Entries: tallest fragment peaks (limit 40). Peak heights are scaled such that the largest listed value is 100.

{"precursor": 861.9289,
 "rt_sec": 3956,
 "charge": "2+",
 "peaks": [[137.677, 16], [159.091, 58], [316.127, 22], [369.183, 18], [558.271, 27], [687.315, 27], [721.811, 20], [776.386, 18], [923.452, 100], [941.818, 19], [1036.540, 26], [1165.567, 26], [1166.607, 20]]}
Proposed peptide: [-17.0265]-QFLWEIFSGVDKDR (good)
Monoisotopic mass: 1721.8413 Da | Error: +1.1 ppm | Matched intensity: 77% | Bonds covered: 4 of 13 | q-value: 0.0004 | From protein: EF-hand domain-containing protein (NEZAVI_LOCUS4505, A0A9P0H467) | Protein positions: 12-25 | Protein's organism: Nezara viridula | Residues the ladder does not order: Q1-W4, S8-R14
Peak labels:
159.091: W immonium
316.127: internal WE
558.271: b4
687.315: b5
776.386: y7
923.452: y8
1036.540: y9
1165.567: y10

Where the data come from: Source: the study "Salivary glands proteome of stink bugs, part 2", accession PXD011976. In terms of species, the sample is from Nezara viridula. Experimental condition: material: salivary glands; sex and stage: mature female; extract: soluble protein extract, trypsin digest. Proteolysis was carried out with trypsin. Instrument: Q Exactive Plus.